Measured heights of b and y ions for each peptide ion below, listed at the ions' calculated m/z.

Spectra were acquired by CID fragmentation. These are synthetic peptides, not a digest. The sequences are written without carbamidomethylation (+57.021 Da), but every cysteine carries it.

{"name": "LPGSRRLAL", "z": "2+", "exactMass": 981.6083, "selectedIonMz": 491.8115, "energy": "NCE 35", "mz_values": [472.3242,435.2694,426.2641,390.7456,386.7430,358.2323,334.2036], "intensity_values": [2,100,11,2,2,2,4], "ion": ["y4","y8++","b8++","b7++","y7++","y6++","b6++"]}

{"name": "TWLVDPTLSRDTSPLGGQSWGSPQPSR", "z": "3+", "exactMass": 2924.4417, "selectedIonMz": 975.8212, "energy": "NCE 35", "mz_values": [1796.9177,1641.7980,1472.7380,1453.7183,1385.7059,1376.1722,1356.6655,1332.6562,1319.6647,1284.6583,1284.1299,1263.1226,1243.5814,1220.1006,1213.5884,1186.5599,1171.5742,1169.6313,1156.0750,1129.5385,1128.0582,1107.5486,1099.5475,1057.0247,1013.5302,1006.5078,1001.4799,1000.4827,962.9918,956.9667,926.4982,914.4479,898.9625,878.9161,870.4518,841.9410,821.4026,813.4141,785.3990,770.8788,736.8726,728.3686,727.3628,712.3665,693.3566,678.8364,671.3471,622.2944,615.3137,593.7836,585.3193,584.3151,501.2436,500.2867,487.2623,457.7276,401.2183,359.2037,288.1343], "intensity_values": [3,1,6,3,7,3,1,1,73,13,6,60,7,2,81,5,10,3,100,5,7,4,10,3,2,5,11,12,2,11,10,12,5,3,8,5,4,3,4,5,3,18,17,2,2,1,6,2,7,1,4,15,1,4,2,1,8,4,4], "ion": ["b17","y16","b13","y14","b12","b26++","y13","b25++","y25++","b11","b24++","y24++","y12","b23++","y23++","y11","b22++","b10","y22++","y10","b21++","y21++","b20++","y20++","b9","b19++","y9","y19++","b18++","y18++","b8","y8","b17++","y17++","b16++","b15++","y16++","b7","b14++","y15++","b13++","y7","y14++","b6","b12++","y13++","y6","y12++","b5","y11++","b10++","y5","y9++","b4","y4","y8++","b3","y3","b2"]}

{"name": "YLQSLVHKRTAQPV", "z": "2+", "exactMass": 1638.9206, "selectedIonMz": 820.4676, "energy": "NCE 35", "mz_values": [1425.7961,1363.7805,1297.7375,1235.7219,1226.7004,1148.6898,1125.6527,1035.6058,969.5516,936.5374,841.4567,799.4785,761.9281,738.9359,713.4017,704.3978,682.3939,671.3835,649.3724,618.3646,613.8538,605.3293,574.8486,492.2453,405.2133,277.1547], "intensity_values": [12,1,8,8,1,4,4,23,10,36,9,18,7,3,100,24,10,19,3,5,2,3,2,2,3,2], "ion": ["b12","y12","b11","y11","b10","y10","b9","y9","b8","y8","b7","y7","b13++","y13++","b12++","b6","y12++","y6","b11++","y11++","b10++","b5","y10++","b4","b3","b2"]}

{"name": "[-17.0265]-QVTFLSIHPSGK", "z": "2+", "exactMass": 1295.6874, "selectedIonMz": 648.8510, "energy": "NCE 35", "mz_values": [1150.5891,1093.5676,1006.5356,985.5466,909.4828,838.4781,725.3940,659.3399,638.3621,572.3079,543.8007,525.2780,493.2769,459.2238,419.7427,388.2191,363.2007,312.1554,291.1663,204.1343], "intensity_values": [2,3,1,4,54,42,100,6,14,21,18,32,11,44,4,60,1,11,7,2], "ion": ["b11","b10","b9","y9","b8","y8","y7","b6","y6","b5","y10++","y5","y9++","b4","y8++","y4","y7++","b3","y3","y2"]}

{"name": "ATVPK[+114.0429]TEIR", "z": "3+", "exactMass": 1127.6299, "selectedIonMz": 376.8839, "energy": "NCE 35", "mz_values": [529.3036,518.2933,478.7798,429.2456,421.2243,417.2456,356.7030,306.1792,288.2030,272.1605,259.6503,209.1264,175.1190,173.0921,144.6051], "intensity_values": [5,10,46,100,3,6,6,9,8,2,2,3,1,10,4], "ion": ["y8++","y4","y7++","y6++","b7++","y3","b6++","b5++","y2","b3","y4++","y3++","y1","b2","y2++"]}

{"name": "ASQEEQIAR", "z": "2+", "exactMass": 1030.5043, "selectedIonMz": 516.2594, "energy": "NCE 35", "mz_values": [873.4424,857.4000,786.3629,745.3839,673.2787,616.3413,545.2202,487.2987,480.7409,437.2249,416.1776,359.2401,287.1350,246.1561,175.1190,159.0764], "intensity_values": [10,35,28,63,10,51,13,34,26,100,18,25,4,45,25,2], "ion": ["y7","b8","b7","y6","b6","y5","b5","y4","y8++","y7++","b4","y3","b3","y2","y1","b2"]}